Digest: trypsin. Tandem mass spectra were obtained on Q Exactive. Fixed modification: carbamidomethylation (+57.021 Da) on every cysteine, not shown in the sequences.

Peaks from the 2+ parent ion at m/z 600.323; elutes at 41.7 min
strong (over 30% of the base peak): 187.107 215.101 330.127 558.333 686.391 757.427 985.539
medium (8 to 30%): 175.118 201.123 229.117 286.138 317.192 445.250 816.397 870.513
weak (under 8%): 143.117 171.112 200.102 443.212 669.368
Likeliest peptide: DVDLAQLQAAR
Reliability: 99%
Modifications: none
Molecular formula: C50H86N16O18
Observed mass: 1198.631 Da
Assignments: 175.118 y(1) | 317.192 y(3) | 445.250 y(4) | 558.333 y(5) | 686.391 y(6) | 757.427 y(7) | 870.513 y(8) | 985.539 y(9) | 215.101 b(2) | 330.127 b(3) | 443.212 b(4) | 669.368 y(6)-NH3 | 187.107 a(2) | 200.102 internal AQ | 201.123 internal DL-CO | 229.117 internal DL